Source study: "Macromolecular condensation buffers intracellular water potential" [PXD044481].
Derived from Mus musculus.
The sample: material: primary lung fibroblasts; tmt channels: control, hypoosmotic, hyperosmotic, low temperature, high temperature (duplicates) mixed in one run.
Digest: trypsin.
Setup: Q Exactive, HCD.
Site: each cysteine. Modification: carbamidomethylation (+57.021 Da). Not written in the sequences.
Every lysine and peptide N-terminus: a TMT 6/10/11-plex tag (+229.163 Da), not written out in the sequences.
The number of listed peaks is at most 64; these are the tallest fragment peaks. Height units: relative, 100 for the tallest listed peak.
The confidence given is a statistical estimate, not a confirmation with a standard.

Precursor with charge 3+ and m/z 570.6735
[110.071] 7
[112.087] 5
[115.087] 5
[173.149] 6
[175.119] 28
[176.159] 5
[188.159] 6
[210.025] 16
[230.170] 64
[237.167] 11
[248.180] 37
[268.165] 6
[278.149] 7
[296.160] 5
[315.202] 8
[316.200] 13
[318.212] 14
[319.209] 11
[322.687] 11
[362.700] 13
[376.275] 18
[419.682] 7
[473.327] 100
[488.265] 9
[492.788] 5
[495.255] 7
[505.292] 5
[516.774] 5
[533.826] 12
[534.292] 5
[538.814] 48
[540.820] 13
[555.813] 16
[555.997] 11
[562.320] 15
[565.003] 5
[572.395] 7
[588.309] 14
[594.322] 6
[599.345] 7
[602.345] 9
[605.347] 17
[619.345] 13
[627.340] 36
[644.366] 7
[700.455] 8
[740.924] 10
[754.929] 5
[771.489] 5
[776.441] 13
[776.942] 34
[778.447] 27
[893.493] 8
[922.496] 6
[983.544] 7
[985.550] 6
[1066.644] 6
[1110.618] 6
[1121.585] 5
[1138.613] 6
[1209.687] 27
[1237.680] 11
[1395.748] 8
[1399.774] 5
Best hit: SNGRPPTAGAVPK - firm, 99%
Chemical formula: C69[13C]8H130N20[15N]2O21
Precursor error: -0.2 ppm
Explained intensity: 48%
Bonds covered: 8 of 12
Source protein: Mechanosensitive cation channel TMEM63B (Tmem63b, Q3TWI9)
Location: 755-767
Observed mass: 1708.999 Da
Fragment assignments: imm. R-NH3 at 112.087 | intact tag at 230.170 | y2++ at 237.167 | internal AVP at 268.165 | internal PPT-H2O at 278.149 | internal PPT at 296.160 | b4++ at 322.687 | b5-NH3++ at 362.700 | y1+ at 376.275 | y2+ at 473.327 | b3+ at 488.265 | internal PPTAGA at 495.255 | y9++ at 533.826 | b9++ at 534.292 | y3+ at 572.395 | b11++ at 619.345 | b4-NH3+ at 627.340 | b4+ at 644.366 | y5+ at 700.455 | y6+ at 771.489 | b7-NH3+ at 922.496 | y9+ at 1066.644 | a10+ at 1110.618 | b10-NH3+ at 1121.585 | b10+ at 1138.613 | a11+ at 1209.687 | b11+ at 1237.680